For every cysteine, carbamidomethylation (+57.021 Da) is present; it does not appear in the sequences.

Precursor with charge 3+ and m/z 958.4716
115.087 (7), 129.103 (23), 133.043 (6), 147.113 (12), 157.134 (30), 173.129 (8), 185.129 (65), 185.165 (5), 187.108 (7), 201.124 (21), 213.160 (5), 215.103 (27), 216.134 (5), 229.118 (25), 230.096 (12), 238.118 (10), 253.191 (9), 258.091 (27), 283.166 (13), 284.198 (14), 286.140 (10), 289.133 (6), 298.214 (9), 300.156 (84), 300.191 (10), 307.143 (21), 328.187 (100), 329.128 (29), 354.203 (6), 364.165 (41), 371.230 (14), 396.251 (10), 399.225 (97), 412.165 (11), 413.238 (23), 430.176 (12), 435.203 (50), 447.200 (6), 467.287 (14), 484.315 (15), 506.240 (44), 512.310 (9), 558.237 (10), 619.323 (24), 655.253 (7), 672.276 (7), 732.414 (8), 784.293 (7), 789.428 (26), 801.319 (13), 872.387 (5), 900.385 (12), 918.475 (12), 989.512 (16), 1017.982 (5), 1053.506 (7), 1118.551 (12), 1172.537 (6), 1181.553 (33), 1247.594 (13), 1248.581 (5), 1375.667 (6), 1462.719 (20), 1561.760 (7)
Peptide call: VDIALPCATQNEVSKEEAEGLLAAGCK
Probability correct: 99%
Mods: only the fixed ones | Chemical formula: C120H201N33O44S2 | Calculated mass: 2872.3947 Da | Intensity explained: 84% | Protein match: NADP-specific glutamate dehydrogenase (gdh, P00369) | Protein positions: 305-331 | Protein's organism: Neurospora crassa | Neutral mass: 2872.393 Da | Residues the ladder does not order: V1-D2, P6-V13, S14-K15
Interpreted peaks:
m/z 129.103: y1-H2O
m/z 133.043: imm. C(cam)
m/z 147.113: y1
m/z 157.134: int IA-CO
m/z 185.129: int IA
m/z 187.108: a2
m/z 201.124: int DI-CO
m/z 215.103: b2
m/z 216.134: int SK
m/z 229.118: int DI
m/z 230.096: int PC-CO
m/z 258.091: int PC
m/z 284.198: int GLL
m/z 289.133: y2-H2O
m/z 298.214: int IAL
m/z 300.156: int DIA
m/z 300.191: a3
m/z 307.143: y2
m/z 328.187: b3
m/z 329.128: int PCA
m/z 364.165: y3
m/z 371.230: a4
m/z 399.225: b4
m/z 413.238: int DIAL
m/z 430.176: int PCAT
m/z 435.203: y4
m/z 484.315: a5
m/z 506.240: y5
m/z 512.310: b5
m/z 558.237: int PCATQ
m/z 619.323: y6
m/z 672.276: int PCATQN
m/z 732.414: y7
m/z 789.428: y8
m/z 918.475: y9
m/z 989.512: y10
m/z 1118.551: y11
m/z 1172.537: y22-H2O++
m/z 1181.553: y22++
m/z 1247.594: y12
m/z 1462.719: y14

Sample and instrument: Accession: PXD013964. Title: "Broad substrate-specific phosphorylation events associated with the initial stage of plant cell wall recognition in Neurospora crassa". The sample originates from Neurospora crassa. The sample: strain: FGSC 2489; genotype: wild type; medium: Vogel's salts, pre-grown on 2% sucrose; treatment: D-galacturonic acid + L-rhamnose; dose: 1 mM each; time: 2 minute. The proteins underwent trypsin digestion. Acquisition instrument: Q Exactive.